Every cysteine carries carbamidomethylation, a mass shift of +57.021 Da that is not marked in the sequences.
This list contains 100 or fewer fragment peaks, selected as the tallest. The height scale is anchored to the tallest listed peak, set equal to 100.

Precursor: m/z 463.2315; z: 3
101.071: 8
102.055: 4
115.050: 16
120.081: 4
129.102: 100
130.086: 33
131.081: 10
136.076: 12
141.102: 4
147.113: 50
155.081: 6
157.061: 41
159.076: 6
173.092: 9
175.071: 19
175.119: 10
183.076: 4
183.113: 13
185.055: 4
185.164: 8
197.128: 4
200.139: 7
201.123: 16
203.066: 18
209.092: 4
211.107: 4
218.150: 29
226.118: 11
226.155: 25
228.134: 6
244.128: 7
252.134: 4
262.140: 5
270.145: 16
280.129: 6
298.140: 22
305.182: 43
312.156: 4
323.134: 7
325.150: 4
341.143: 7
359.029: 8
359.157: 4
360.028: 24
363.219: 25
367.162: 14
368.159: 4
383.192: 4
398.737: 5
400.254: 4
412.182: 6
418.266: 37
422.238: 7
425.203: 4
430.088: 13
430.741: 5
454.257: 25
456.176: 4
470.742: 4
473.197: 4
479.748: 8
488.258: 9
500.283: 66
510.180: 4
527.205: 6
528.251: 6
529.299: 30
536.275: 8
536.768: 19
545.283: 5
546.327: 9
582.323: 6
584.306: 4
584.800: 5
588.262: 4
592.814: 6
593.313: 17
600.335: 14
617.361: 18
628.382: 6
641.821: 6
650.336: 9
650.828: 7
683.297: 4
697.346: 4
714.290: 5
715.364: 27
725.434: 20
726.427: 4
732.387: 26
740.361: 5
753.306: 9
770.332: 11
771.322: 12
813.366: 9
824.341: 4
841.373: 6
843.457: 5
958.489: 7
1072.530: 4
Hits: none found

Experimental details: Source species: Segatella baroniae B14. Protein extraction, SDS-PAGE, in-gel tryptic digest, STAGE tips; nano-LC (C18, 110 min gradient) on Q Exactive HF-X, label-free quantification with MaxQuant. Recorded for this sample: strain: B14; material: cells; medium: M2-B. Proteolysis was carried out with trypsin. Precursors were fragmented using HCD.